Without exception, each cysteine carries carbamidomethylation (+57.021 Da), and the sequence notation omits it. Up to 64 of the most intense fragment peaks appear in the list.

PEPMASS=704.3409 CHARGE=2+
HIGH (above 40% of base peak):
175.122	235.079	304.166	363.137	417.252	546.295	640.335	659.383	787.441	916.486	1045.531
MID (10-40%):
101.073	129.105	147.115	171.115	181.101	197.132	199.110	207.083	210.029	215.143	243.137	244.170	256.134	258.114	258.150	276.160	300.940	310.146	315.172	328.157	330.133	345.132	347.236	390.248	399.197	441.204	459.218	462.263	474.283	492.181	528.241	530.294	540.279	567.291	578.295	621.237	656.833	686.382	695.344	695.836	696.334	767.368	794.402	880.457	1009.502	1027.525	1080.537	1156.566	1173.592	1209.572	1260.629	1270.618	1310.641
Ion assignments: 1045.531 = y8; 916.486 = y7; 546.295 = y4; 787.441 = y6; 659.383 = y5; 304.166 = y2; 363.137 = b3; 235.079 = b2; 417.252 = y3; 175.122 = y1; 101.073 = imm. Q; 1173.592 = y9; 207.083 = a2; 243.137 = internal IE; 578.295 = y9-H2O++; 1260.629 = y10; 1156.566 = y9-NH3; 492.181 = b4; 258.114 = internal QE; 215.143 = internal IE-CO; 345.132 = b3-H2O; 1027.525 = y8-H2O
Sequence: M[Oxidation]SQEEQIEIER
Certainty: strong
PTMs: oxidation on M1 | Calculated monoisotopic mass: 1406.6348 Da | Precursor error: +23.1 ppm | Bonds covered: 10 of 10 | Source protein: Putative iron-sulfur scaffold protein (BTBSAS_220035, A0A2X0QWM5) | Residues: 1-11 | Taxon: Brochothrix thermosphacta | Residues the ladder does not order: none

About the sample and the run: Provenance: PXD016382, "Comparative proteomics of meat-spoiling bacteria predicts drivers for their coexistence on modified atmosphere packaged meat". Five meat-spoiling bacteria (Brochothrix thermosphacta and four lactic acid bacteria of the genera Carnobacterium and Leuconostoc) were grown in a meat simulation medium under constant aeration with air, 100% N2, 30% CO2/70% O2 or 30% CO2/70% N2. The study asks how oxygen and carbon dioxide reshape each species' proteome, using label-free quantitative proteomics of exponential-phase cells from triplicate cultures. Protein cleavage by trypsin. Recorded with HCD fragmentation (instrument: Q Exactive HF-X).